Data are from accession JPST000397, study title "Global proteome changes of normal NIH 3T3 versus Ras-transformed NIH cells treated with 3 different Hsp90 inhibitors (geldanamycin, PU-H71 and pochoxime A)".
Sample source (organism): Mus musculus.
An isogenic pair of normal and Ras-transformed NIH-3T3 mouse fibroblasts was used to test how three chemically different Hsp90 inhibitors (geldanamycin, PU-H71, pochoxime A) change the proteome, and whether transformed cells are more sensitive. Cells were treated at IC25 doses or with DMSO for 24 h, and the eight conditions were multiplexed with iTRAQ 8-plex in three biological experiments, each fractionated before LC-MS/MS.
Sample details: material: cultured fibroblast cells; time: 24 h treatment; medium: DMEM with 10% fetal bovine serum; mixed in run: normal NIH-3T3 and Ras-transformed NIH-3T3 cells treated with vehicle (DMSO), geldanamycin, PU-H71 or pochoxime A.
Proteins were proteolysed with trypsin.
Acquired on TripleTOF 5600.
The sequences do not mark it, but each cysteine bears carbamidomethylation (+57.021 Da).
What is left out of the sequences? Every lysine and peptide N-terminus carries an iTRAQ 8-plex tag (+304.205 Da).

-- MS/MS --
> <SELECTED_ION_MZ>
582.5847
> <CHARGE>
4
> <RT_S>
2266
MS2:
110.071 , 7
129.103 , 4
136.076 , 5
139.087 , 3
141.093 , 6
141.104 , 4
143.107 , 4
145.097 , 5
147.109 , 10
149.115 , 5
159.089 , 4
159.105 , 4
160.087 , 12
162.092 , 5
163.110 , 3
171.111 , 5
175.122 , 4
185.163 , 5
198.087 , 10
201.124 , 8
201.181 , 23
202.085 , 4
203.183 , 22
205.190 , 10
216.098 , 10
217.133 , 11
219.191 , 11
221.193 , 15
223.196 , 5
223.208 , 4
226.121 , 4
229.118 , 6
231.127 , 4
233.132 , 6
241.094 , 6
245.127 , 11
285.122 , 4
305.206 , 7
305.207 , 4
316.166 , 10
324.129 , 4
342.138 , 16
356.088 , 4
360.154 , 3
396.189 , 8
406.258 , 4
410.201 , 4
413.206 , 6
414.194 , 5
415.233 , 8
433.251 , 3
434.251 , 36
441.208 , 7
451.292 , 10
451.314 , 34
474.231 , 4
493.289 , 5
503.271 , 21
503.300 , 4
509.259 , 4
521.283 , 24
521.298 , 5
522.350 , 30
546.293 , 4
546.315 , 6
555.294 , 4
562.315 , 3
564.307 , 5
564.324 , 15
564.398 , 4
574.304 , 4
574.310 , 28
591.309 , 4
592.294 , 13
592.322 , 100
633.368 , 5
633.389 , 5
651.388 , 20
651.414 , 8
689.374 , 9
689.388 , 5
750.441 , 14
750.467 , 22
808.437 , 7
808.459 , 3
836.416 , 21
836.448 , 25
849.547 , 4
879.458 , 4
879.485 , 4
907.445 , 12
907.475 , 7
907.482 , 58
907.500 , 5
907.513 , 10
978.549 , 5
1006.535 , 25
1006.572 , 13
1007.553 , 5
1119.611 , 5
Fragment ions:
y1 +K 451.314
y2 +A 522.350
y3 +E 651.388
y4 +V 750.467
y5 +V 849.547
b1 +E 434.251
b2 +S 521.283
b3 +A 592.322
b4 +P 689.374
b5 +F 836.448
b6 +A 907.482
b7 +V 1006.535
b8 +I 1119.611
y3-H2O 633.389
b2-H2O 503.271
b3-H2O 574.310
a1 406.258
a2 493.289
a3 564.324
a6 879.485
a7 978.549
internal-AV 171.111
internal-NT-H2O 198.087
internal-NT 216.098
internal-PF-CO 217.133
internal-VE 229.118
internal-PF 245.127
internal-APF 316.166
internal-PFAV 415.233
Rank 1: ESAPFAVIGSNTVVEAK, probability 0.90
Chemical formula: C90[13C]14H171N25[15N]2O32
Calculated mass: 2326.2994 Da
Explained intensity: 53%
Bonds covered: 13 of 16
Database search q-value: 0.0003